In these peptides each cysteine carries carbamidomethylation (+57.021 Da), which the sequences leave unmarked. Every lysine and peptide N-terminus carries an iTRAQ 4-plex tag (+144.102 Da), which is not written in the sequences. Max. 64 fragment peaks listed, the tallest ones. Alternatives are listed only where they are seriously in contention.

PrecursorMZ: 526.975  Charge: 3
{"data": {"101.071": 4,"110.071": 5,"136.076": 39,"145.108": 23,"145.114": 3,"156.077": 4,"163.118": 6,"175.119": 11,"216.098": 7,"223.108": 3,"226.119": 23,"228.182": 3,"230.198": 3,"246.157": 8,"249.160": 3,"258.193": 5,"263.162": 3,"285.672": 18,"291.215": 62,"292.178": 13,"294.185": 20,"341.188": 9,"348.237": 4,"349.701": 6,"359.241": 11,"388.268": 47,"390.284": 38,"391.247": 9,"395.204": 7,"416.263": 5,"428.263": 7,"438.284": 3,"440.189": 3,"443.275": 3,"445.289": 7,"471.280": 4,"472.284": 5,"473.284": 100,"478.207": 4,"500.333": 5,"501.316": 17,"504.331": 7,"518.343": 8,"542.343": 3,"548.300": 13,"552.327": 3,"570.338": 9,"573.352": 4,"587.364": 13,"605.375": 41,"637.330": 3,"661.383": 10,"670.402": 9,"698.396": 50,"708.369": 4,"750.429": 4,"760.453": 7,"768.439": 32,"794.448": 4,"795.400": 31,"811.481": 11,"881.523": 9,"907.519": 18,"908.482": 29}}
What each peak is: y1 +K at 291.215, y2 +V at 390.284, y3 +Q at 518.343, y4 +S at 605.375, y5 +Y at 768.439, y6 +I at 881.523, b1 +T at 246.157, b2 +I at 359.241, b3 +N at 473.284, b4 +P at 570.338, b5 +Q at 698.396, b6 +I at 811.481, y3-H2O at 500.333, y3-NH3 at 501.316, y4-H2O at 587.364, y4-H2O++ at 294.185, y5-H2O at 750.429, b4-H2O at 552.327, b6-NH3 at 794.448, a3 at 445.289, a4 at 542.343, a5 at 670.402, int(SQ) at 216.098, int(PQ) at 226.119, imm. Q at 101.071, imm. Y at 136.076, cleaved tag at 145.108
Match: TINPQIYSQVK, 99%
Modified residues: only the fixed ones; Elemental formula: C66[13C]6H119N17[15N]2O20; Calculated monoisotopic mass: 1577.9021 Da; Share of listed intensity explained: 64%; Backbone bonds with an ion: 10 of 10; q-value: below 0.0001; From protein: Leucine rich repeat containing 37 (Lrrc37, A2A9H6)

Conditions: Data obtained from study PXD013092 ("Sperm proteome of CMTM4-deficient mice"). The analysed material came from Mus musculus. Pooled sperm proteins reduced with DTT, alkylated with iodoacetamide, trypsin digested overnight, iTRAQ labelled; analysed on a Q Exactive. Digestion of the proteins employed trypsin. The experiment used Q Exactive as its mass spectrometer.